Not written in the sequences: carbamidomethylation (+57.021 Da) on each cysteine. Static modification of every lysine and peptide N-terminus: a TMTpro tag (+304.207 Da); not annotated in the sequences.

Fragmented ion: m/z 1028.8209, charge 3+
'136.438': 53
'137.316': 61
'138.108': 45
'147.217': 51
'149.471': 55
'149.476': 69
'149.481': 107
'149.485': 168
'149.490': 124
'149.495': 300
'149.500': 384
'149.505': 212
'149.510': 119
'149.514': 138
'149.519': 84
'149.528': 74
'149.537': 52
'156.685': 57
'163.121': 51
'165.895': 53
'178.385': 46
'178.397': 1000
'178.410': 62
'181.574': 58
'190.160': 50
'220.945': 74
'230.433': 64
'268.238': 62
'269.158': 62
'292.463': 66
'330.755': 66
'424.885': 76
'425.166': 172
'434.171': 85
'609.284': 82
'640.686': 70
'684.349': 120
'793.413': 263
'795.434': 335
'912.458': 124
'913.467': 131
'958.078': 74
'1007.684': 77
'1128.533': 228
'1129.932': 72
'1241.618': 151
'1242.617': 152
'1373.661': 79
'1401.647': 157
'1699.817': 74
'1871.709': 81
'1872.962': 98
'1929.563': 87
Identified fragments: 795.434 y4, 684.349 b3 +SYE, 912.458 b5 +ID, 1128.533 b7 +SE, 1241.618 b8 +I, 1401.647 b9 +C, 1242.617 y8-NH3, 793.413 y12-H3PO4^2, 1373.661 a9, 425.166 internal-PPDD, 609.284 internal-PPDDLA, 913.467 b5 13C
Call: SYEIDSEICPPDDLAS[Phospho]LPSCK - 90%
Monoisotopic mass: 3083.4366 Da
Share of listed intensity explained: 30%
Backbone bonds with an ion: 6 of 20
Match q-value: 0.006
Source protein: CDK5 regulatory subunit-associated protein 2 (CDK5RAP2, Q96SN8)
Organism: Homo sapiens
Neutral mass: 3083.441 Da
Order not fixed by the main ion series: S1-E3, I4-D5, S6-E7, P10-L17, P18-K21

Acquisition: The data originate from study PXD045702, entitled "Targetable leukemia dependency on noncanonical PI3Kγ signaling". organism=Homo sapiens. The digesting enzyme was trypsin. The instrument was Orbitrap Fusion Lumos, and the fragmentation method was HCD.